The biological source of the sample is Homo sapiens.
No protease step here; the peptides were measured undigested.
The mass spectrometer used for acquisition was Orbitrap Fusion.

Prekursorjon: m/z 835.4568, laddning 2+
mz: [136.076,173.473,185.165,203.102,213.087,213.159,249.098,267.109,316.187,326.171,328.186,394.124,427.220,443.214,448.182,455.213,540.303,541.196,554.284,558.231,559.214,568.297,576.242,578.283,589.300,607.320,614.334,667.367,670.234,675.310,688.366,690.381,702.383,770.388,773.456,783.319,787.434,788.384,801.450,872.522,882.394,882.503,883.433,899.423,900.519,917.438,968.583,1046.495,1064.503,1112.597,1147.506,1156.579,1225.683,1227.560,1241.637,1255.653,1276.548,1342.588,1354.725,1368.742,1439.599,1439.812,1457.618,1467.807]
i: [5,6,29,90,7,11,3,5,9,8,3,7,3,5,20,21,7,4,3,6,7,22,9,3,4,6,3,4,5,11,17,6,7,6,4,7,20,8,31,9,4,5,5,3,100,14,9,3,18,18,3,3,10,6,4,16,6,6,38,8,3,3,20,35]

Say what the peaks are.
y2 +PS (203.102), y3 +L (316.187), y7 (770.388), b6 (702.383), b7 +V (801.450), b8 +V (900.519), b10 +PD (1112.597), b11 +L (1225.683), b12 +E (1354.725), b13 +L (1467.807), y4-H2O (427.220), y5-H2O (540.303), b8-H2O (882.503), a7 (773.456), a8 (872.522), a13 (1439.812), int. PD (213.087), int. PDL (326.171), int. PDLE (455.213), int. PDLEL (568.297), int. PKSEF (589.300), int. PKSEFV (688.366)

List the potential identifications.
- LPKSEFVVPDLELPS, probability 99%

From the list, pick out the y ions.
y2, y3 and y7.